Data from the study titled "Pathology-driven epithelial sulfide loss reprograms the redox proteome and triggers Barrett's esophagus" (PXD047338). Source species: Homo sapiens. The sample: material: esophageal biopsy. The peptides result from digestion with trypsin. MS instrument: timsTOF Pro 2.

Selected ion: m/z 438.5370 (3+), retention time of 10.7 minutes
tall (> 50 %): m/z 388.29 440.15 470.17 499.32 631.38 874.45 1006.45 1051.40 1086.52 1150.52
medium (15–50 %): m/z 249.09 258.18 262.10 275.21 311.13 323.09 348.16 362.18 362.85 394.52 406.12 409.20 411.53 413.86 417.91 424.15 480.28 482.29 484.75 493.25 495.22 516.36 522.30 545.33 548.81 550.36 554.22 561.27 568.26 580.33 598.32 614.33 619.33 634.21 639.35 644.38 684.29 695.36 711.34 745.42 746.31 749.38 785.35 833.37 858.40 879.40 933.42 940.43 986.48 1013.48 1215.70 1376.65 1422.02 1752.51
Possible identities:
1) YM[+15.9949]EENDQLKK, probability 99%
Modifications: oxidation on M2
Formula: C55H88N14O21S
Monoisotopic mass: 1312.5969 Da
Explained intensity: 26%
Cleavages seen: 6 of 9
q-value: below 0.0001
Observed mass: 1312.589 Da
Residues whose order the peaks leave open: M2-E3, L8-K10
Annotation: 388.29: y3, 516.36: y4, 631.38: y5, 745.42: y6, 874.45: y7, 1150.52: y9, 440.15: b3, 258.18: y2-NH3, 499.32: y4-NH3, 986.48: y8-NH3, 493.25: y8-H2O(2+)